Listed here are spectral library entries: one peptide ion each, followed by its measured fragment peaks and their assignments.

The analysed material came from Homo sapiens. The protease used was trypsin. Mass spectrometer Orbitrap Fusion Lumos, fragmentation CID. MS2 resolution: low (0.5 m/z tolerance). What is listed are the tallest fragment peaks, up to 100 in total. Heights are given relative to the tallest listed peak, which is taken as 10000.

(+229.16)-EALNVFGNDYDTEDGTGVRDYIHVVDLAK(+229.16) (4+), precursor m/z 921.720
364.47/1364, 376.37/1615 [y1], 447.44/1895 [y2], 505.83/662, 526.10/955,
560.53/2349 [y3], 624.97/1160 [y15(3+)], 657.50/1053 [b4], 675.57/3821 [y4], 676.57/750 [y4 iso1],
714.18/627, 727.58/498, 739.85/698, 756.62/1605 [b5 or y5-H2O], 773.58/686,
774.61/5786 [y5], 775.58/1453 [y5 iso1], 792.46/542, 828.31/563, 829.47/533,
830.61/527, 831.50/559, 832.65/789, 843.55/594, 849.14/496,
858.43/1312, 859.41/533, 862.64/643, 864.72/825, 873.68/2015 [y6],
874.71/1037 [y6 iso1], 877.07/1488, 878.15/541, 885.75/784, 889.65/805,
890.90/640, 891.67/775, 895.04/572, 897.65/787, 898.59/758,
899.48/540, 900.29/1087, 901.27/781, 902.33/3101, 903.72/2019 [b6],
905.82/889, 907.88/797, 909.05/3455 [y22(3+)], 910.32/892, 928.71/715,
931.86/711, 936.76/631 [y15(2+)], 938.09/8940 [b23(3+)], 956.62/731, 957.68/1483,
958.52/1085, 961.72/926, 965.15/926, 971.14/9556 [b24(3+)], 976.86/632,
988.74/497, 994.25/1058 [y16(2+)], 998.34/768, 1004.13/5981 [b25(3+)], 1007.80/521,
1009.74/528, 1010.75/556 [y7], 1021.53/481, 1029.40/504, 1036.48/817,
1042.35/10000 [b26(3+)], 1043.54/500, 1057.83/782, 1058.67/850 [y17(2+)], 1065.77/639,
1070.76/657, 1080.12/4817 [b27(3+)], 1103.77/3589 [b28(3+)], 1109.37/909 [y18(2+)], 1166.84/1064 [y19(2+)],
1172.87/585, 1176.29/771, 1177.21/634, 1185.48/2925, 1189.68/978 [b9],
1190.79/610, 1199.51/1333 [b20(2+)], 1200.11/1150, 1246.81/599, 1260.59/2100,
1274.64/496, 1281.28/1978 [b21(2+)], 1323.87/605, 1328.86/878 [b22-H2O(2+)], 1337.86/7212 [b22(2+)],
1391.36/762 [y23(2+)], 1406.40/771 [b23(2+)], 1467.68/898 [b11], 1812.76/1072, 1813.72/561
Estimated probability: 0.99

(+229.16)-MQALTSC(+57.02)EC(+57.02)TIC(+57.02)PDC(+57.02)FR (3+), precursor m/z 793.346
427.62/640, 470.87/443, 494.38/288, 513.47/549, 530.43/306,
534.78/548 [y8(2+)], 551.06/357, 560.27/428 [b3], 572.98/368, 575.89/418,
614.70/475, 618.37/328, 631.28/429, 651.84/1722, 655.40/370 [b4-H2O],
660.96/1543, 673.21/1426, 674.44/296, 679.28/528 [y10(2+)], 684.45/522,
688.85/285, 694.34/5469 [y5], 695.39/457 [y5 iso1], 697.71/631, 703.30/313,
706.55/799, 708.55/283, 717.95/391, 722.47/420, 728.68/984,
729.36/490, 732.21/332, 733.33/531, 735.43/347, 736.39/286,
740.72/338, 742.83/479, 743.57/453, 745.30/386, 746.00/283,
752.50/665, 753.94/10000 [b11-H2O(2+)], 754.76/916, 757.12/2561, 758.14/467,
761.57/310, 762.84/2405 [b11(2+)], 763.85/630, 766.92/370, 770.17/366,
771.31/702, 772.45/614, 773.31/383, 774.47/1042 [b5], 775.47/1005,
776.08/339, 777.21/1097, 778.13/314, 781.14/498, 782.24/592,
783.36/338, 784.70/1810, 787.58/383, 800.88/641, 820.41/532,
833.94/682, 837.03/635, 842.91/2046 [b12(2+)], 843.77/563, 854.37/7212 [y6],
855.22/1525 [y6 iso1], 857.66/1428, 861.58/465 [b6], 862.48/444, 874.39/406,
883.37/294, 884.67/360, 905.42/287, 914.94/426, 925.35/286,
931.02/381, 967.41/677 [y7], 971.05/364, 987.42/305, 1004.94/283,
1024.86/292, 1029.40/413, 1035.90/467, 1036.59/348, 1067.13/379,
1074.69/428, 1102.61/387, 1111.02/465, 1112.12/370, 1143.64/299,
1193.66/293, 1228.62/360 [y9], 1393.69/410 [b10-H2O], 1524.70/612 [b11], 1525.65/294 [b11 iso1]
Estimated probability: 0.99

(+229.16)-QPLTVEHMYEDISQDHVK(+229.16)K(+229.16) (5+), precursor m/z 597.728
247.21/518, 323.89/618, 335.43/250, 358.29/466, 367.45/525,
376.30/883 [y1], 399.56/361, 416.80/779, 434.11/396, 463.29/884,
465.74/394, 471.57/1531, 472.20/678, 479.38/398, 482.46/246,
485.48/1444 [y4(2+)], 491.42/221, 509.07/332, 510.27/603, 515.59/347,
517.89/1902 [b7(2+)], 518.90/234, 521.51/226, 522.86/1515, 532.65/236,
534.38/547, 542.95/1223 [y5(2+)], 547.74/337, 550.87/716, 553.00/444,
553.79/222, 558.68/245, 561.20/249, 562.28/310, 566.20/276,
568.41/364 [b3], 569.41/373, 570.74/279, 573.03/1013, 576.53/608,
580.10/381, 582.26/503, 583.43/2209 [b8(2+)], 584.63/482, 585.30/372,
586.14/798, 587.10/448, 588.82/1367, 590.85/457, 591.75/429,
607.37/1025 [y11(3+) or y6(2+)], 625.16/248, 626.45/399, 629.28/759, 629.93/429,
638.26/478, 647.66/381, 650.37/388, 651.14/2415, 657.77/640,
664.92/2069 [b9(2+)], 667.11/389, 668.02/406, 669.51/279 [b4], 670.84/217,
677.02/420, 685.80/522, 690.06/350, 694.50/235, 697.00/1957 [y13(3+)],
703.84/604, 707.24/600, 708.18/2140, 708.97/1155, 715.21/10000,
718.48/469, 725.06/249, 729.59/383, 733.96/542, 739.69/477,
740.50/244, 744.34/290, 764.47/327, 768.57/301 [b5], 773.15/533,
778.12/250, 781.34/424, 786.99/2496 [b11(2+)], 787.92/342, 806.66/403,
817.05/243, 822.56/228, 829.40/237, 834.19/256, 878.25/295,
887.21/226, 897.47/889 [b6], 898.49/319 [b6 iso1], 910.68/457, 1008.76/404
Estimated probability: 0.99

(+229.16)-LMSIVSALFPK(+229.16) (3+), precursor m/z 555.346
230.25/177, 237.31/286 [y2(2+)], 248.24/148, 310.88/551 [y3(2+)], 343.28/160,
376.33/440 [y1], 414.50/123, 415.41/175, 421.90/154, 430.04/293,
434.62/138, 442.35/604, 456.44/335, 457.59/1467 [b7-H2O(2+)], 463.33/131,
466.51/1453 [b7(2+)], 467.37/426, 472.43/192, 473.38/6396 [y2], 474.38/1848,
475.44/181, 477.44/158, 482.57/172, 486.33/209, 490.33/233,
491.46/191, 492.52/121, 494.49/136, 499.37/638, 500.30/148,
502.49/132, 505.40/237, 506.34/203, 508.92/113, 511.63/228,
512.66/135, 513.53/182, 514.64/218, 517.03/197, 517.86/198,
519.01/134, 519.77/147, 520.49/293, 521.97/170, 522.82/4370 [b8(2+)],
523.44/4497, 527.52/481, 533.25/119, 534.22/358, 535.16/187,
537.80/1752, 539.11/139, 539.89/235, 540.64/206, 541.71/406,
542.76/223, 543.66/197, 544.56/293, 546.05/256, 546.94/1704,
549.21/302, 550.01/172, 551.06/140, 582.84/136, 595.66/229,
596.62/10000 [b9(2+)], 597.47/1075, 605.31/141, 609.75/163, 610.40/270,
618.44/224, 619.52/120, 620.42/1725 [y3], 621.41/883 [y3 iso1], 622.54/208,
623.43/138, 635.77/136, 638.65/124, 639.46/126, 643.91/124,
644.51/907, 645.63/245, 655.48/145, 658.05/208, 667.44/115,
670.47/147, 673.73/191, 681.19/131, 688.48/207, 719.42/177,
733.53/203 [y4], 749.51/141, 758.40/139, 776.21/144, 806.11/149,
931.58/364 [b7], 932.63/191 [b7 iso1], 933.64/169, 1044.62/316 [b8], 1045.59/284
Estimated probability: 0.95

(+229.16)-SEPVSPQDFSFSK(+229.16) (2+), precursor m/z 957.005
317.26/718 [b1], 418.32/724 [a2], 446.29/3130 [b2], 463.33/1105 [y2], 610.44/1018 [y3],
614.47/1426 [a4], 634.52/680, 642.42/2478 [b4], 690.09/714, 697.51/1378 [y4],
701.77/1288, 711.08/2102, 722.41/765, 729.50/4072 [b5], 746.12/1012,
748.72/1018, 761.42/902, 783.56/922, 789.24/1310, 800.90/851,
807.35/815, 840.76/1129, 844.51/7114 [y5], 845.48/886 [y5 iso1], 849.95/2296,
857.02/1290, 862.33/1631, 871.26/800, 879.22/919, 882.15/1121,
885.20/716, 889.94/679, 890.60/1053, 895.18/1522, 899.31/1013,
900.11/873, 902.47/1412, 904.24/717, 907.98/1407, 911.94/777,
916.58/1078, 920.01/1621, 921.38/1434, 923.74/1508, 929.95/685,
933.23/781, 933.89/1327, 936.03/1708, 936.95/768, 938.88/2225,
940.35/3169, 941.73/2434, 945.53/1648, 948.27/7310 [parent-H2O(2+)], 994.84/991,
1019.97/754, 1026.79/1395, 1028.60/2576, 1029.56/920, 1030.37/958,
1048.25/737, 1058.79/1023, 1064.26/1296, 1066.82/1626, 1068.76/875,
1069.48/4739 [b8], 1111.64/685, 1113.03/1063, 1116.36/1586, 1118.21/1371,
1123.65/917, 1134.06/1205, 1149.40/762, 1160.84/939, 1184.57/9087 [y8],
1185.41/934 [y8 iso1], 1187.03/1169, 1193.57/941, 1210.17/1245, 1216.50/1237 [b9],
1217.51/784 [b9 iso1], 1223.21/1261, 1223.96/1189, 1234.48/758, 1253.16/1274,
1271.69/5630 [y9], 1280.92/1224, 1303.65/1456 [b10], 1357.90/747, 1450.65/853 [b11],
1467.76/10000 [y11], 1468.80/1215 [y11 iso1], 1537.69/696 [b12], 1555.77/988, 1597.91/833,
1683.51/847, 1754.87/945, 1755.95/1680, 1757.78/1182, 1758.92/1299
Estimated probability: 0.99